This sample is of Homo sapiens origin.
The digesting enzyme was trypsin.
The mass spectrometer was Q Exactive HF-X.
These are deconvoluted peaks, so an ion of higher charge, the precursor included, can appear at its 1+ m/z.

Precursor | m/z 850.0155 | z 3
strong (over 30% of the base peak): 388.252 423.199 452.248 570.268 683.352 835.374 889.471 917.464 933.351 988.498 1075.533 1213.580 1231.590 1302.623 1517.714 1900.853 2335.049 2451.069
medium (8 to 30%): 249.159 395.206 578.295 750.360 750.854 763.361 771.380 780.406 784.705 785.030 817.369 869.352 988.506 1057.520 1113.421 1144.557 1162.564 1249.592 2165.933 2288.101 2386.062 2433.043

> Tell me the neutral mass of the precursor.
From (m/z − 1.00728) × 3 we get 2547.025 Da.

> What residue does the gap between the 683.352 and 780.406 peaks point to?
Gap 97.054: proline (P), residue mass 97.053.

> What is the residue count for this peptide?
It has 23 residues.

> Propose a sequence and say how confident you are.
DGLHFLPHASSSAQS[Phospho]PC[Carbamidomethyl]GS[Phospho]PGM[Oxidation]K[Label:2H(4)], almost certain, 98%

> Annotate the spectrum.
917.464 -> b8; 452.248 -> y4; 835.374 -> y8-98; 683.352 -> b6; 1517.714 -> b15-98; 570.268 -> b5; 1231.590 -> b12-18; 988.498 -> b9; 933.351 -> y8; 388.252 -> y4-64; 423.199 -> b4; 1302.623 -> b13-18; 1075.533 -> b10; 889.471 -> a8; 2335.049 -> y22-98; 1144.557 -> b11-18; 395.206 -> a4; 1162.564 -> b11; 1249.592 -> b12; 780.406 -> b7; 578.295 -> y6-98; 869.352 -> y8-64; 1057.520 -> b10-18

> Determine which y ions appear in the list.
y4 and y8.